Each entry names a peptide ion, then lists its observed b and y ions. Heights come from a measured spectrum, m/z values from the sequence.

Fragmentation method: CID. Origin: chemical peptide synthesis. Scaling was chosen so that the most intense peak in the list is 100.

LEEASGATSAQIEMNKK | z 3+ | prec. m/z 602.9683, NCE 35
195.1290 1 y3(2+)
243.1339 10 b2
275.2078 1 y2
325.1705 1 y5(2+)
372.1765 2 b3
381.7126 1 y6(2+)
389.2507 1 y3
443.2137 2 b4
520.2912 1 y4
524.7764 1 y9(2+)
530.2457 1 b5
575.3002 3 y10(2+)
587.2672 1 b6
610.8188 1 y11(2+)
639.3295 10 y12(2+)
649.3338 1 y5
658.3043 1 b7
682.8456 17 y13(2+)
718.3641 20 y14(2+)
759.3519 1 b8
762.4178 1 y6
782.8854 100 y15(2+)
830.8960 1 b16(2+)
846.3840 1 b9
847.4067 11 y16(2+)
890.4764 1 y7
917.4211 1 b10
961.5135 1 y8
1045.4796 1 b11
1048.5455 1 y9
1149.5933 1 y10
1158.5637 1 b12
1220.6304 1 y11
1277.6519 1 y12
1287.6063 1 b13
1418.6467 1 b14
1532.6897 1 b15

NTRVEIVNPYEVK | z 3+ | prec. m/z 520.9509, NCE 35
147.1128 1 y1
188.1155 1 y3(2+)
216.0979 1 b2
236.1373 1 b4(2+)
246.1812 7 y2
300.6586 4 b5(2+)
318.1736 29 y5(2+)
357.2007 18 b6(2+)
372.1990 3 b3
375.1951 58 y6(2+)
375.2238 58 y3
406.7349 60 b7(2+)
424.7292 29 y7(2+)
463.7563 62 b8(2+)
471.2674 7 b4
481.2713 9 y8(2+)
512.2827 28 b9(2+)
538.2871 5 y4
545.7926 2 y9(2+)
593.8144 3 b10(2+)
595.3268 2 y10(2+)
600.3100 20 b5
635.3399 100 y5
658.3357 18 b11(2+)
673.3774 11 y11(2+)
707.8699 10 b12(2+)
713.3940 54 b6
723.9012 5 y12(2+)
749.3828 96 y6
812.4625 26 b7
848.4512 10 y7
926.5054 11 b8
961.5353 2 y8
1189.6464 1 y10
1315.6641 1 b11

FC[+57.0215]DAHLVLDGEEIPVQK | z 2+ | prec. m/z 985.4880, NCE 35
275.1714 1 y2
308.1064 1 b2
374.2398 2 y3
423.1333 2 b3
450.2453 1 y8(2+)
471.2926 74 y4
494.1704 2 b4
507.7588 1 y9(2+)
536.2501 1 b9(2+)
564.3008 1 y10(2+)
584.3766 11 y5
631.2293 14 b5
670.3770 1 y12(2+)
693.8033 1 b12(2+)
713.4192 6 y6
738.9065 6 y13(2+)
744.3134 37 b6
750.3454 1 b13(2+)
774.4250 4 y14(2+)
831.9385 3 y15(2+)
842.4618 4 y7
843.3818 43 b7
848.4060 1 b15(2+)
899.4833 50 y8
912.4352 4 b16(2+)
956.4658 24 b8
1014.5102 23 y9
1071.4928 41 b9
1127.5942 46 y10
1128.5143 20 b10
1226.6627 44 y11
1257.5569 8 b11
1339.7467 20 y12
1386.5995 26 b12
1476.8057 8 y13
1499.6835 100 b13
1547.8428 2 y14
1596.7363 1 b14
1662.8698 2 y15
1695.8047 5 b15
1822.9004 1 y16
1823.8633 2 b16